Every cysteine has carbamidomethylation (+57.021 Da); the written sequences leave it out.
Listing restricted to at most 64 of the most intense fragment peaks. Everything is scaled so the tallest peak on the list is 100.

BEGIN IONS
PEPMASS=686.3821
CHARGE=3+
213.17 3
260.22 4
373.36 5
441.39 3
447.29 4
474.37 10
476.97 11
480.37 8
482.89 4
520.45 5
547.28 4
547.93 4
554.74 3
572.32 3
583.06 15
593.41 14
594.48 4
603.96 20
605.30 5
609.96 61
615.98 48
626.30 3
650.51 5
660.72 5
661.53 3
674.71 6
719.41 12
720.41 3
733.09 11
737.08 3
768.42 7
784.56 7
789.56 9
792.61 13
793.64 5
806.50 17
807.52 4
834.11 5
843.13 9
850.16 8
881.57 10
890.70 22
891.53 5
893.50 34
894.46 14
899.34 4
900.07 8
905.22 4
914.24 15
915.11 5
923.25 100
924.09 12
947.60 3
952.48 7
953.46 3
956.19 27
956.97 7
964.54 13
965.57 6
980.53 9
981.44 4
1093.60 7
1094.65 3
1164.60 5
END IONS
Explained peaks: 260.22 is y2 +LK, 373.36 is y3 +L, 474.37 is y4 +T, 605.30 is y5 +M, 719.41 is y6 +N, 806.50 is y7 +S, 893.50 is y8 +S, 447.29 is y8++, 964.54 is y9 +A, 733.09 is y15++, 789.56 is y16++ +L, 923.25 is y19++ +PGI, 213.17 is b2 +VL, 480.37 is b5 +PGI, 593.41 is b6 +L, 650.51 is b7 +G, 980.53 is b11, 1093.60 is b12 +L, 1164.60 is b13 +A, 583.06 is b13++, 792.61 is b17++, 843.13 is b18++ +T, 956.19 is b20++ +LL, 914.24 is y19-H2O++, 890.70 is b19-H2O++, 594.48 is b6 13C, 720.41 is y6 13C, 807.52 is y7 13C, 894.46 is y8 13C, 965.57 is y9 13C, 981.44 is b11 13C, 1094.65 is b12 13C
Shortlist:
1. VLPGILGGSADLASSNMTLLK	low
2. VLPGLLGGSADLASSNMTLLK	low

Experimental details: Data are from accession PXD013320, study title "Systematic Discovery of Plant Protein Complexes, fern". The biological source of the sample is Ceratopteris richardii. Recorded for this sample: run type: fraction series; material: frond extract; extract: native extract, size exclusion chromatography. Enzyme used for proteolysis: trypsin. Measurements were performed with Orbitrap Fusion as the instrument. Fragment tolerance: 0.5 m/z.